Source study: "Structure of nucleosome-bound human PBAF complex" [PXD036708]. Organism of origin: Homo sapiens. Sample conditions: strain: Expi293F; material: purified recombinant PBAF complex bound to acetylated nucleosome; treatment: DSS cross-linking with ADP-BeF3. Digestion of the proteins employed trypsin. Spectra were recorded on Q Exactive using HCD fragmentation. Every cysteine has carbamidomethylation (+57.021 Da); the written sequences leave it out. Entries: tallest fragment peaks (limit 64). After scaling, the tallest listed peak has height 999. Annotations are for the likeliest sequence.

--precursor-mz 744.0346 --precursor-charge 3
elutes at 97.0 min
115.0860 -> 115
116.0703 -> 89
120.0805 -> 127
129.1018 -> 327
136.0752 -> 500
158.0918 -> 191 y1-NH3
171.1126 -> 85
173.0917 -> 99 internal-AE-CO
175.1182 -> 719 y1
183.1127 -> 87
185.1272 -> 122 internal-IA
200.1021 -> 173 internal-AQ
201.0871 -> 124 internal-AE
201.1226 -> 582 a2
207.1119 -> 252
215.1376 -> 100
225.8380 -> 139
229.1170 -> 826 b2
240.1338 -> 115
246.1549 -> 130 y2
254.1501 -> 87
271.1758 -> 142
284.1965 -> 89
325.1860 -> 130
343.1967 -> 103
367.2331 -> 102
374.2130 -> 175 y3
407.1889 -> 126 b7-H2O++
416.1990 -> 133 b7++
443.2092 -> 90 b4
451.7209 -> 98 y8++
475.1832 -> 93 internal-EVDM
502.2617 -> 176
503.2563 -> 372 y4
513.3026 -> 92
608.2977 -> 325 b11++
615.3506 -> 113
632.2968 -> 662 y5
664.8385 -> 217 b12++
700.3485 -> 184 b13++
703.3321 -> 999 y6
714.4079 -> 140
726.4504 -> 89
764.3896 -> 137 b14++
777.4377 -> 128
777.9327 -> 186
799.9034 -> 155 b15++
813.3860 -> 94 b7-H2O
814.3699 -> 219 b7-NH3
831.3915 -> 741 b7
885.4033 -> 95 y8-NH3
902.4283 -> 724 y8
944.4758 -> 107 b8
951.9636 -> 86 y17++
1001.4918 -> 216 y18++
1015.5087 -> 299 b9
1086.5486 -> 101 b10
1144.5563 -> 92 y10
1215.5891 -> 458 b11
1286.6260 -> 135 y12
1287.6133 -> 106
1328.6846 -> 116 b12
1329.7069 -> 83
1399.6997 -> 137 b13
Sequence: VEVDMEKIAAEIAQAEEQAR
Match probability: 0.99
Mods: none; Calculated mass: 2229.0947 Da; Error: -5.7 ppm; Share of listed intensity explained: 74%; Bond coverage: 16 of 19; Protein's organism: Homo sapiens; Neutral mass: 2229.082 Da; Stretches of unproven order: V1-E2, M5-K7